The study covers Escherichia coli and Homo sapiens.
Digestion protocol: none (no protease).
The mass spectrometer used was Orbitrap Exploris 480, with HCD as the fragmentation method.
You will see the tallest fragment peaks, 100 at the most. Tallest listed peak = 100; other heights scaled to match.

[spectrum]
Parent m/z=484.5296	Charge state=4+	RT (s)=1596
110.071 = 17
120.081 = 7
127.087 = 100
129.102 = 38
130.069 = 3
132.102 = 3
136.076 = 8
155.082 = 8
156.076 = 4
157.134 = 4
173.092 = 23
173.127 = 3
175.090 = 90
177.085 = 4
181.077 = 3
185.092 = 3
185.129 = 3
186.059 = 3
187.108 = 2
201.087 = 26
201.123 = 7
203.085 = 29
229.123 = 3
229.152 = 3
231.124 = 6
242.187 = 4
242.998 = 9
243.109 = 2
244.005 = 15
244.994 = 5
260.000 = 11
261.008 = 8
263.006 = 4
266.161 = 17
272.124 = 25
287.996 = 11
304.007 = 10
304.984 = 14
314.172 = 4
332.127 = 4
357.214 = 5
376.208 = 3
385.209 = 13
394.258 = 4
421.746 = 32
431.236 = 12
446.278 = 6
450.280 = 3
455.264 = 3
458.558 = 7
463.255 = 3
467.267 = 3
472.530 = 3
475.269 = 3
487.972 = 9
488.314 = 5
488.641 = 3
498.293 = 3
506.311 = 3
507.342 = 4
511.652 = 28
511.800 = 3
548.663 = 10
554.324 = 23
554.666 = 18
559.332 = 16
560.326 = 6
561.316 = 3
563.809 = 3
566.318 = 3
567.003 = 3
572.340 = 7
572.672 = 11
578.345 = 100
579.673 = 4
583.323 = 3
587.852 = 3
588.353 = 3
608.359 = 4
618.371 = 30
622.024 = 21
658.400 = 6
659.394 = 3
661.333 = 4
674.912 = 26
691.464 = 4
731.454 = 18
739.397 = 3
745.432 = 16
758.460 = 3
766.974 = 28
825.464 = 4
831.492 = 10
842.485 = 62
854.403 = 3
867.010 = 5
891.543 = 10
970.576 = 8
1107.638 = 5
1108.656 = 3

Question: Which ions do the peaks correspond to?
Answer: y4+ at 431.236, y5+ at 559.332, y6+ at 658.400, y7+ at 745.432, y8+ at 842.485, y8++ at 421.746, y9+ at 970.576, y10+ at 1107.638, y10++ at 554.324, y11++ at 618.371, y12++ at 674.912, y12+++ at 450.280, y13++ at 731.454, y13+++ at 487.972, y14++ at 766.974, y14+++ at 511.652, y15++ at 831.492, y15+++ at 554.666, y16++ at 867.010, y16+++ at 578.345, y17+++ at 622.024, b2+ at 203.085, y2-NH3+ at 201.087, y8-NH3+ at 825.464, y14-NH3++ at 758.460, a2+ at 175.090, int(AL-CO) at 157.134, int(PS) at 185.092, int(AL) at 185.129, int(SV) at 187.108, int(IK) at 242.187, int(KH) at 266.161, int(AEA) at 272.124, int(EAL) at 314.172, int(MAE) at 332.127, int(AEAL) at 385.209, int(KHK) at 394.258, int(IKHK) at 507.342, immonium H at 110.071

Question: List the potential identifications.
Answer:
* AMAEALIKHKPSVKGRAQ (prob. 99%)

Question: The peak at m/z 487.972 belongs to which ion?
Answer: Peak at m/z 487.972, assigned y13+++: the last 13 residues (LIKHKPSVKGRAQ), charge 3+.

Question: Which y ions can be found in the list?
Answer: y4, y5, y6, y7, y8, y9, y10, y11, y12, y13, y14, y15, y16 and y17.

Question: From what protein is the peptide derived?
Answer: T-complex protein 1 subunit zeta (CCT6A, P40227, Homo sapiens), residues 417 to 434.

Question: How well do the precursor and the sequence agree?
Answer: Theoretical m/z = 484.5294, thus error = +0.5 ppm.